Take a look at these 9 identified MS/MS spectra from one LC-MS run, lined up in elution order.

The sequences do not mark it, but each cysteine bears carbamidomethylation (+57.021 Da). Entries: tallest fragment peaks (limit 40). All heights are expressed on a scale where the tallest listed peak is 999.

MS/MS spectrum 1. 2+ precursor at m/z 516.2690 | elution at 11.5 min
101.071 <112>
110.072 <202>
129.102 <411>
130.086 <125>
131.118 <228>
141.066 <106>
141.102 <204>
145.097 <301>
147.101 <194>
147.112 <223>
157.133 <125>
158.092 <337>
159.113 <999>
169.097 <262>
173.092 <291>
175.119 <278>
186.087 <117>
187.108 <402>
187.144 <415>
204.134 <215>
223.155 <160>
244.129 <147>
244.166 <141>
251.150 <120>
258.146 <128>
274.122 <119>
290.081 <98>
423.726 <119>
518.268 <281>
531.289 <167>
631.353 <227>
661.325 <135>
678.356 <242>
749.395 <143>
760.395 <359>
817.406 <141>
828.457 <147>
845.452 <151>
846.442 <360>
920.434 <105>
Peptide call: NAPAFGAGGAAK
Confidence: very likely, 90%
Fragment ions: {"129.102": "y1-H2O", "130.086": "y1-NH3", "147.112": "y1", "158.092": "a2", "186.087": "b2", "423.726": "y10++", "531.289": "y7", "661.325": "y8-NH3", "678.356": "y8", "749.395": "y9", "846.442": "y10"}

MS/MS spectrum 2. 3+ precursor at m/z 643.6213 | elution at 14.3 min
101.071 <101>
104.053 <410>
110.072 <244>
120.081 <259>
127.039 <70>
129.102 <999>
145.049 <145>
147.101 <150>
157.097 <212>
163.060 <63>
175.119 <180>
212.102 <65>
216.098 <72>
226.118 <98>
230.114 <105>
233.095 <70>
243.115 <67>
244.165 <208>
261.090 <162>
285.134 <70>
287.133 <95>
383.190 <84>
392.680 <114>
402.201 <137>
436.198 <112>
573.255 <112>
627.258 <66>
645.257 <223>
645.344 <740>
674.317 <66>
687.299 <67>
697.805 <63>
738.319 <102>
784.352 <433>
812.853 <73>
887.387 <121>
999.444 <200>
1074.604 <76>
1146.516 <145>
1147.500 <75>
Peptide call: GVMETQHFSQPNHCTR
Confidence: near certain, 99%
Fragment ions: {"101.071": "imm Q", "104.053": "imm M", "110.072": "imm H", "120.081": "imm F", "129.102": "a2", "157.097": "b2", "175.119": "y1", "212.102": "internal PN", "216.098": "internal SQ", "226.118": "internal QP", "230.114": "internal TQ", "233.095": "internal ME-CO", "261.090": "internal ME", "285.134": "internal HF", "287.133": "y4++", "392.680": "y6++", "436.198": "y3", "573.255": "y4", "687.299": "y5", "697.805": "y11-NH3++", "784.352": "y6", "812.853": "y13-NH3++", "999.444": "y8", "1146.516": "y9"}

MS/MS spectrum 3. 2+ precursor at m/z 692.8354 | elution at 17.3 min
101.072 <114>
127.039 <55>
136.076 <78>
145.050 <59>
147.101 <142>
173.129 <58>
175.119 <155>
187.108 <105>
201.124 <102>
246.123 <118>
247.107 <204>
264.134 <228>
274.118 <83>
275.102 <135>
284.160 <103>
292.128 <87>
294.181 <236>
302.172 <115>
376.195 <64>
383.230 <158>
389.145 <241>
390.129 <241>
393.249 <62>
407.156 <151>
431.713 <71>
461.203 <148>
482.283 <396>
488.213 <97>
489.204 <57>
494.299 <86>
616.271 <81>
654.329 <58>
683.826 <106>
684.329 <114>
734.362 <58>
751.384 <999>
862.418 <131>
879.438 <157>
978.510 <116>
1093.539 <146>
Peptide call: QYDVQPGDGHIR
Confidence: near certain, 99%
Fragment ions: {"101.072": "a1", "136.076": "imm Y", "175.119": "y1", "264.134": "a2", "274.118": "b2-H2O", "275.102": "b2-NH3", "292.128": "b2", "376.195": "y7++", "389.145": "b3-H2O", "390.129": "b3-NH3", "407.156": "b3", "431.713": "y8-NH3++", "482.283": "y4", "488.213": "b4-H2O", "616.271": "b5-H2O", "654.329": "y6", "683.826": "prec-H2O++", "684.329": "prec-H2O++ iso1", "734.362": "y7-NH3", "751.384": "y7", "862.418": "y8-NH3", "879.438": "y8", "978.510": "y9", "1093.539": "y10"}

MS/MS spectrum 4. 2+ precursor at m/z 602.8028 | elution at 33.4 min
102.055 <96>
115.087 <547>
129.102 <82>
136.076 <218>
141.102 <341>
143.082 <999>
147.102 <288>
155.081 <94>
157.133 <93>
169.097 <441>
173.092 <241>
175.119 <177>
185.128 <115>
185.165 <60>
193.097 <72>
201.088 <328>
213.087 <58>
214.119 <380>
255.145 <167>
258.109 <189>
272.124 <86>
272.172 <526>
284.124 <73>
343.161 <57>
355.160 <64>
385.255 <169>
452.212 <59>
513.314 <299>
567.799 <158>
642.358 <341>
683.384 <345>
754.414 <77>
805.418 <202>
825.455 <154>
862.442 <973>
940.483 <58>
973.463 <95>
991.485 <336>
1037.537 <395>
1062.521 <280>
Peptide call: AAAEGYEQLPR
Confidence: near certain, 99%
Fragment ions: {"102.055": "imm E", "115.087": "a2", "136.076": "imm Y", "143.082": "b2", "173.092": "internal AE-CO", "175.119": "y1", "201.088": "internal AE", "214.119": "b3", "255.145": "y2-NH3", "258.109": "internal EQ", "272.124": "internal AAE", "272.172": "y2", "343.161": "b4", "385.255": "y3", "513.314": "y4", "642.358": "y5", "805.418": "y6", "862.442": "y7", "991.485": "y8", "1062.521": "y9"}

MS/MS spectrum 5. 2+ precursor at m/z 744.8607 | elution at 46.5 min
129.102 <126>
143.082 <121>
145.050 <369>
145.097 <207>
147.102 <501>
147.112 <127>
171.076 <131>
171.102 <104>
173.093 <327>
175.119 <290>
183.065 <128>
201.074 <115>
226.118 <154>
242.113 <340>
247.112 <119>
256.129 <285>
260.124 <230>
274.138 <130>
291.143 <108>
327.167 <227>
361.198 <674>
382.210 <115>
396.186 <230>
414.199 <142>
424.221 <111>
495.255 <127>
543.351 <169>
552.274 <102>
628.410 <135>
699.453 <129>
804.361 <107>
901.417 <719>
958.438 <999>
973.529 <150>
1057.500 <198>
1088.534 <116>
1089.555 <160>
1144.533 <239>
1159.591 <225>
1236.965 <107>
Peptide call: TATASVGPGPSSDWR
Confidence: near certain, 99%
Fragment ions: {"145.097": "a2", "173.093": "b2", "175.119": "y1", "242.113": "internal GPS", "256.129": "b3-H2O", "260.124": "internal TAS", "274.138": "b3", "327.167": "b4-H2O", "361.198": "y2", "414.199": "b5-H2O", "804.361": "y7", "901.417": "y8", "958.438": "y9", "1057.500": "y10", "1144.533": "y11"}

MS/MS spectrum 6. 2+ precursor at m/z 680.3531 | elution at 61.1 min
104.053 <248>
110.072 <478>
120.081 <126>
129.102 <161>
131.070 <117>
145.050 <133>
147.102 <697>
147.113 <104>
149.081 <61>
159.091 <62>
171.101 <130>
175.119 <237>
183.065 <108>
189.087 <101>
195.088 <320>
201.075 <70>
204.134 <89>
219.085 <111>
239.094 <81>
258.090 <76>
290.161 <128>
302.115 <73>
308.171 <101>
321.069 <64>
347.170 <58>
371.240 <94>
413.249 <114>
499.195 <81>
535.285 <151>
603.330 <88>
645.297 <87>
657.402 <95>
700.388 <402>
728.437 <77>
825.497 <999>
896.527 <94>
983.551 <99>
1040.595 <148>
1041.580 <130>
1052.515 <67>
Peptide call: TSMGSAPAGAAAVIR
Confidence: very likely, 90%
Fragment ions: {"104.053": "imm M", "175.119": "y1", "189.087": "b2", "302.115": "b3-H2O", "413.249": "y9++", "657.402": "y7", "728.437": "y8", "825.497": "y9", "896.527": "y10", "983.551": "y11"}

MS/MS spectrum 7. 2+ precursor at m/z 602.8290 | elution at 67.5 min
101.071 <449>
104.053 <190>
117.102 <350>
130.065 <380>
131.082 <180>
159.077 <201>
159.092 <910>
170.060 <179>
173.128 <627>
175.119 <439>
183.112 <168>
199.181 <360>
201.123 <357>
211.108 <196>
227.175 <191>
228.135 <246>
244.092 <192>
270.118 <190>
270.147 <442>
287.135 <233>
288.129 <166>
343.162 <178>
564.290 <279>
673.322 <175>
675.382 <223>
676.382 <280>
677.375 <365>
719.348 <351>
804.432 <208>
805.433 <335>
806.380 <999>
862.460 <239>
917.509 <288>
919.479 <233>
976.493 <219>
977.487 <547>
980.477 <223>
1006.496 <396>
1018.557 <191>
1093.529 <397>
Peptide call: SAQIQLFAGNR
Confidence: near certain, 99%
Fragment ions: {"101.071": "imm Q", "131.082": "a2", "159.077": "b2", "175.119": "y1", "287.135": "b3", "564.290": "y5", "677.375": "y6", "805.433": "y7"}
Probable co-eluting peptide: ISSLSGMENLR/2 at m/z 603.81, with b2 201.123, y6 719.348, y7 806.380, y9 1006.496, y10 1093.529

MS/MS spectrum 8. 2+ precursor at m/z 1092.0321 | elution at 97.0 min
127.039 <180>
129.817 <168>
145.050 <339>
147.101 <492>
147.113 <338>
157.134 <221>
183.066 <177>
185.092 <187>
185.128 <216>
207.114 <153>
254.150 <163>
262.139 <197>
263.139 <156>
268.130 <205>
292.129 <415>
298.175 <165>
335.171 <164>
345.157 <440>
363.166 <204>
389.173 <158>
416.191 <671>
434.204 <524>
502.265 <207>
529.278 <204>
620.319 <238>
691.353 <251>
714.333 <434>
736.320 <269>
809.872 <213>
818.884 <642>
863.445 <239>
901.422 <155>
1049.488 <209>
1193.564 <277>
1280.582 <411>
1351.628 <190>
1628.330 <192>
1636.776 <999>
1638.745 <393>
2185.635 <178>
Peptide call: AISFGAPSTASGSADATAGSITDK
Confidence: very likely, 90%
Fragment ions: {"147.113": "y1", "157.134": "a2", "185.092": "internal PS", "185.128": "b2", "254.150": "b3-H2O", "262.139": "y2", "292.129": "internal SFG", "363.166": "internal SFGA", "529.278": "b6-H2O", "620.319": "y6", "691.353": "y7", "809.872": "y18-H2O++", "818.884": "y18++", "863.445": "y9", "1193.564": "y13", "1280.582": "y14", "1351.628": "y15", "1636.776": "y18"}

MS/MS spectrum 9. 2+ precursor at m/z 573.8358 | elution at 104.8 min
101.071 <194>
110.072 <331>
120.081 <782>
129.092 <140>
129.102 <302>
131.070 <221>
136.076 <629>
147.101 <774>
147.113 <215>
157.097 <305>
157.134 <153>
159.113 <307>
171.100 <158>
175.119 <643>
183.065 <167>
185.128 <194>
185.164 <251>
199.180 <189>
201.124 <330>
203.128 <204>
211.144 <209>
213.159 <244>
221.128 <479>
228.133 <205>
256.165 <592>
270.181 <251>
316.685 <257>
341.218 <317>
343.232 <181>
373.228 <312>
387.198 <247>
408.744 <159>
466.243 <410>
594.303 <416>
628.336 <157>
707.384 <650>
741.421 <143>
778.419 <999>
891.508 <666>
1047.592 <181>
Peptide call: VGVLALQGSFR
Confidence: near certain, 99%
Fragment ions: {"101.071": "imm Q", "120.081": "imm F", "129.102": "a2", "157.097": "b2", "157.134": "internal LA-CO", "175.119": "y1", "185.128": "internal LA", "185.164": "internal VL-CO", "213.159": "internal VL", "256.165": "b3", "270.181": "internal GVL", "341.218": "internal GVLA", "466.243": "y4", "594.303": "y5", "707.384": "y6", "778.419": "y7", "891.508": "y8", "1047.592": "y10"}

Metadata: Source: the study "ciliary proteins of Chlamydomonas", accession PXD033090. Biological source: Chlamydomonas reinhardtii. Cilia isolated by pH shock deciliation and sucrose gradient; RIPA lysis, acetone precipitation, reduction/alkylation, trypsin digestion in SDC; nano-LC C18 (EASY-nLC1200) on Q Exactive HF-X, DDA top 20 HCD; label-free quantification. Proteins were subjected to digestion with trypsin. The fragments were produced by HCD.